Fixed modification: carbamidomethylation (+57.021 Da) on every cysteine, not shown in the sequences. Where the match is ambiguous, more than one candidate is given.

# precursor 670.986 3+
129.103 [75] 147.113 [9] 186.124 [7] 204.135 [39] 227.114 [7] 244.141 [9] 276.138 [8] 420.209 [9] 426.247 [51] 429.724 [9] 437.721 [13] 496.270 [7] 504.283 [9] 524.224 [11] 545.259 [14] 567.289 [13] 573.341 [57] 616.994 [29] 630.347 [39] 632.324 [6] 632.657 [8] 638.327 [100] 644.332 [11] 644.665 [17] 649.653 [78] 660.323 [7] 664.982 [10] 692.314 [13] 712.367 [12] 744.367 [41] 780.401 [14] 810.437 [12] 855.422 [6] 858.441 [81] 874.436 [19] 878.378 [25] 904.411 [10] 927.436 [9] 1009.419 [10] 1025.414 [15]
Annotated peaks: 147.11 y1 | 204.14 y2 | 420.21 y4 | 630.35 y6 | 858.44 y8 | 429.72 y8²⁺ | 567.29 y10²⁺ | 660.32 y12²⁺ | 744.37 y14²⁺ | 244.14 b2 | 524.22 b4 | 692.31 b6 | 878.38 b8 | 1025.41 b9 | 904.41 b16²⁺ | 129.10 y1-H2O | 186.12 y2-H2O | 712.37 y14-CH4SO²⁺ | 227.11 b2-NH3 | 426.25 b4-H3PO4 | 780.40 b8-H3PO4 | 927.44 b9-H3PO4 | 855.42 b16-H3PO4²⁺ | 638.33 p-H3PO4³⁺ | 649.65 p-CH4SO³⁺ | 664.98 p-H2O³⁺ | 276.14 internal M[Oxidation]K
Possible peptides:
#1 SRLS[Phospho]PAGEM[Oxidation]KPMPLSEGK, 95%
Modifications: phosphorylation on S4 and oxidation on M9
Explained intensity: 77%
Taxon: Homo sapiens
Observed mass: 2009.936 Da
Order not fixed by the main ion series: S1-R2, L3-S4, P5-A6, G7-E8, P11-M12, P13-L14, S15-E16

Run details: The sample is from Homo sapiens. Recorded for this sample: material: brain tissue, entorhinal cortex; clinical group: Alzheimer's disease (Braak stage III-IV); extract: Fe(III)-IMAC phosphopeptide enrichment. Proteins were cut into peptides with trypsin. The mass spectrometer used was Q Exactive HF, with HCD as the fragmentation method.